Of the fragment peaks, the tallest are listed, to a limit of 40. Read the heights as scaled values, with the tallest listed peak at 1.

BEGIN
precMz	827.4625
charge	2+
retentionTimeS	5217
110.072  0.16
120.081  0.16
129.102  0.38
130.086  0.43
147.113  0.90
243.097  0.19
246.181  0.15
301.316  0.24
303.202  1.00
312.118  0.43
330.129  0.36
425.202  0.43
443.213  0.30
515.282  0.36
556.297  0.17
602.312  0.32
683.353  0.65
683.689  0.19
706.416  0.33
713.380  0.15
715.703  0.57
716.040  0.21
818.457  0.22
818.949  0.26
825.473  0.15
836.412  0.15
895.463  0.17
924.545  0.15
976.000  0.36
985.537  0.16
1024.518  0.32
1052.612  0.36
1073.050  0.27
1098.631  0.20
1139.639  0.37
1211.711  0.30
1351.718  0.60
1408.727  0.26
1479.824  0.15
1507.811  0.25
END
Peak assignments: 147.11 -> y1; 246.18 -> y2; 303.20 -> y3; 515.28 -> y5; 602.31 -> y6; 985.54 -> y9; 1098.63 -> y10; 1211.71 -> y11; 706.42 -> y13²⁺; 243.10 -> b2; 330.13 -> b3; 443.21 -> b4; 556.30 -> b5; 924.55 -> b8; 1052.61 -> b9; 1139.64 -> b10; 1351.72 -> b12; 1507.81 -> b14; 129.10 -> y1-H2O; 130.09 -> y1-NH3; 312.12 -> b3-H2O; 425.20 -> b4-H2O; 1479.82 -> a14; 818.46 -> precursor-H2O²⁺; 818.95 -> precursor-NH3²⁺
Candidate: [Acetyl]-AESIIIRVQSPDGVK, 99%
Elemental formula: C72H124N20O24
Monoisotopic mass: 1652.9097 Da
Share of listed intensity explained: 69%
Cleavages seen: 11 of 14
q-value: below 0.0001

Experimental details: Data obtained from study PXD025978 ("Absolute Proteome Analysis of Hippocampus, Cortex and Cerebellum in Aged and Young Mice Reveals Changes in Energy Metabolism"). The sample comes from Mus musculus. Conditions of this sample: strain: C57BL/10J; extract: SDS lysate, MED FASP LysC and trypsin digest. Proteins were cut into peptides with trypsin. Which instrument and fragmentation? Q Exactive HF and HCD.